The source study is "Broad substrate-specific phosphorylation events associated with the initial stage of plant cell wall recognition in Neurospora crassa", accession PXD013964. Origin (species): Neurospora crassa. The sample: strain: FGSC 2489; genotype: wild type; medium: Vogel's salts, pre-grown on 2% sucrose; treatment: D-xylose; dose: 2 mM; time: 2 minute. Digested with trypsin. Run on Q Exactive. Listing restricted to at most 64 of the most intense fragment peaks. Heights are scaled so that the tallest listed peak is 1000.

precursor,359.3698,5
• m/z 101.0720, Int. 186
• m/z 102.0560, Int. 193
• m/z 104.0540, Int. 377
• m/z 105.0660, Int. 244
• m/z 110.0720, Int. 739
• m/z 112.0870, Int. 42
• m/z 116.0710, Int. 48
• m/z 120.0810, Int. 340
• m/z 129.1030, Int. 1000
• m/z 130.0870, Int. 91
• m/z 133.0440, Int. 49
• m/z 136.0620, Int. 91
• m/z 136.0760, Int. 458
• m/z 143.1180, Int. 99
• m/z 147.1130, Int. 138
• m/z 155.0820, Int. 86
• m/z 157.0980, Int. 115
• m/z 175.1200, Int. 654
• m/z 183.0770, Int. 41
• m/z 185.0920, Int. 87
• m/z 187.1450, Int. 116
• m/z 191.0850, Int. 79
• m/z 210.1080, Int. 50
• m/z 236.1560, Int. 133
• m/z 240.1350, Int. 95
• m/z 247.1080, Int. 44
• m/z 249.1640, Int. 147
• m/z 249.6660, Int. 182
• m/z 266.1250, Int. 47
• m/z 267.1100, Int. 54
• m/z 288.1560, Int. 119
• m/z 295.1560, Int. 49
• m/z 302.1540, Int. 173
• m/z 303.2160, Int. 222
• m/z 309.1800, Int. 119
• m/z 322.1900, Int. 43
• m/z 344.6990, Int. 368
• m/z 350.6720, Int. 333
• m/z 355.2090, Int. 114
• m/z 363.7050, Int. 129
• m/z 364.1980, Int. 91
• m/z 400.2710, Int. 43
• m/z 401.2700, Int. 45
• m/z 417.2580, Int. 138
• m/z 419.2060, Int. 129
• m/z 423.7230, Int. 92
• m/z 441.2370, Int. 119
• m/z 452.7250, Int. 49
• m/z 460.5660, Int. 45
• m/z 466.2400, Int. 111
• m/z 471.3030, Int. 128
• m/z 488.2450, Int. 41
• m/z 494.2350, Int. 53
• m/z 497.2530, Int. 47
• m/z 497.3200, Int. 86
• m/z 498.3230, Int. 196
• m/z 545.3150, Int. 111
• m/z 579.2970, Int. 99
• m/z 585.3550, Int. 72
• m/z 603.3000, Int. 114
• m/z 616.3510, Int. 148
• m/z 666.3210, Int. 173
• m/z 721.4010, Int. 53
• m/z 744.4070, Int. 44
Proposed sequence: MSC(cam)EKFEHQAQNKR (almost certain, 99%)
Molecular formula: C73H117N25O24S2 | Error: -1.0 ppm | Matched intensity: 37% | Backbone bonds with an ion: 8 of 13 | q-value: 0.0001 | Protein: Small ribosomal subunit protein mS35 (rsm24, Q1K5Z0) | Observed mass: 1791.813 Da
Ions assigned: 101.0720 immonium Q | 102.0560 immonium E | 104.0540 immonium M | 110.0720 immonium H | 112.0870 immonium R-NH3 | 120.0810 immonium F | 133.0440 immonium C(cam) | 175.1200 y1+ | 191.0850 a2+ | 303.2160 y2+ | 364.1980 y6-NH3++ | 417.2580 y3+ | 441.2370 y7++ | 497.2530 y8-NH3++ | 545.3150 y4+ | 579.2970 y9++ | 616.3510 y5+ | 744.4070 y6+